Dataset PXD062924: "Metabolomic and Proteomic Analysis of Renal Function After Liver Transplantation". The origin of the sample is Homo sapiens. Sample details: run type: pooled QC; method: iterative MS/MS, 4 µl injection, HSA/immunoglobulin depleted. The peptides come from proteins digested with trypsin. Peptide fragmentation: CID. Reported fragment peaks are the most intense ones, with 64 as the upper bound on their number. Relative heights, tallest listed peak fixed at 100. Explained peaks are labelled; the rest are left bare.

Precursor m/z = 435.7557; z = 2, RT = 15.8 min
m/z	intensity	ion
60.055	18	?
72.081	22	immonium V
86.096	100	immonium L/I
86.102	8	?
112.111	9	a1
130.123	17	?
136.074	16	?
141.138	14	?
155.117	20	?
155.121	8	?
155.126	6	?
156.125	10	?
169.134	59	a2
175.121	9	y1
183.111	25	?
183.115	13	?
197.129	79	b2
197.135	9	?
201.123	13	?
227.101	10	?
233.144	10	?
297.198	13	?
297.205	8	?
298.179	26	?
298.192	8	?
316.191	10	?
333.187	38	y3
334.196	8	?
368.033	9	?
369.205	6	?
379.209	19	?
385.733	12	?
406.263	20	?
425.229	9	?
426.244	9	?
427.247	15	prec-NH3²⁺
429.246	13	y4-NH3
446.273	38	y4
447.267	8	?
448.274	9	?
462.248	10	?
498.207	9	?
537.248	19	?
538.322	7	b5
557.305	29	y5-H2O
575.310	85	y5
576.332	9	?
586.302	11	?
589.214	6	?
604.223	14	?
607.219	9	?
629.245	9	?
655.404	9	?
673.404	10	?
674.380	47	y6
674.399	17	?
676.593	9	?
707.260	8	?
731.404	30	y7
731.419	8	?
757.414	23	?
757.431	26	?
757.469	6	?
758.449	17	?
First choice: [Delta:H(2)C(2)]-IGVELTGR
Certainty: 85%
Lower-ranked matches: none of these, probability 15%
Modified residues: an acetaldehyde adduct on the N-terminus
Precursor error: -0.3 ppm
Matched intensity: 49%
Bonds covered: 6 of 7
Protein match: Apolipoprotein B-100 (APOB, P04114)
Protein positions: 2005-2012
Precursor neutral mass: 869.497 Da